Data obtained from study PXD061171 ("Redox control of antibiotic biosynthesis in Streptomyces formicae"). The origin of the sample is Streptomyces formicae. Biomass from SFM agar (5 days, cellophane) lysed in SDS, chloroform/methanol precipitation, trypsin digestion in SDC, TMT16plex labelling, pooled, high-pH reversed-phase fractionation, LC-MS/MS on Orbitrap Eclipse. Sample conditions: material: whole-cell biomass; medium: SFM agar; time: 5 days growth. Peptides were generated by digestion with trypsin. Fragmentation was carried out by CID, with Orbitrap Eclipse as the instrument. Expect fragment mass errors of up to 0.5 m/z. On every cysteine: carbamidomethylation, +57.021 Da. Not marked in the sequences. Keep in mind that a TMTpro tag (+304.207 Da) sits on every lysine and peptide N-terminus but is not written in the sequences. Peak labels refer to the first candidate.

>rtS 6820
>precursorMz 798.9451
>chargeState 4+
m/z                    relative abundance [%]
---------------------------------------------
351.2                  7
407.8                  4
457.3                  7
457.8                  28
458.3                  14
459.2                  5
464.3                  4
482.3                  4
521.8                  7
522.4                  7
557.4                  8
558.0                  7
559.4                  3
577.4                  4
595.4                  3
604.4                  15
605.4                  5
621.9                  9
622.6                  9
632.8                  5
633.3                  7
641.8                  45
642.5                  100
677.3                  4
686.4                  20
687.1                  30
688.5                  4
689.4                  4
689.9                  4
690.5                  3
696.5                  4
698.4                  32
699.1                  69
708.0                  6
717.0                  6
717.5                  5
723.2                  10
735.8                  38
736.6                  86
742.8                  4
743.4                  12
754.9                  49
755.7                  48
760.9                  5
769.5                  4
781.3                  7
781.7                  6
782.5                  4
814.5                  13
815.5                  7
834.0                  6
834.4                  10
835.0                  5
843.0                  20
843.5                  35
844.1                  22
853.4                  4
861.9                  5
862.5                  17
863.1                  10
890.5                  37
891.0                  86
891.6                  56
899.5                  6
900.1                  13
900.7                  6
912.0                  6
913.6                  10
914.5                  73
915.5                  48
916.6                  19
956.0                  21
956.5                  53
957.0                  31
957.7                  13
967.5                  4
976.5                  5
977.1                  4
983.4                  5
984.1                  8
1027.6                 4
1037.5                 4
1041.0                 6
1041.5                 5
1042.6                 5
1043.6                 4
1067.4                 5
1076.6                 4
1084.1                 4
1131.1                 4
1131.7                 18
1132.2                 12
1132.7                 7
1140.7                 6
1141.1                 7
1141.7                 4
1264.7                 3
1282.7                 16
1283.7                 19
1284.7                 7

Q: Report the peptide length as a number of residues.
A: 27 residues in total.

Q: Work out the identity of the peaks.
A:
| m/z | ion |
|---|---|
| 559.4 | y5 |
| 688.5 | y6 |
| 914.5 | y8 |
| 1027.6 | y9 |
| 1282.7 | y12 |
| 641.8 | y12++ |
| 698.4 | y13++ |
| 754.9 | y14++ |
| 861.9 | y16++ |
| 604.4 | b3 |
| 814.5 | b5 |
| 913.6 | b6 |
| 1042.6 | b7 |
| 557.4 | b8++ |
| 621.9 | b9++ |
| 686.4 | b10++ |
| 843.0 | b13++ |
| 956.5 | b15++ |
| 1264.7 | y12-H2O |
| 890.5 | b14-H2O++ |
| 605.4 | b3 isotope |
| 815.5 | b5 isotope |
| 915.5 | y8 isotope |
| 1043.6 | b7 isotope |

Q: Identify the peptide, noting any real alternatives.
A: LGEPLVEAEEVLTILPGTLPEEELAAR
Est. probability: 99%

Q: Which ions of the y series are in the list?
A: y5, y6, y8, y9, y12, y13, y14 and y16.

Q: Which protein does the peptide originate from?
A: Cobalt-precorrin-2 C20-methyltransferase / Cobalt-precorrin-3b C17-methyltransferase (KY5_6084, A0A291QHM2), residues 168 to 194.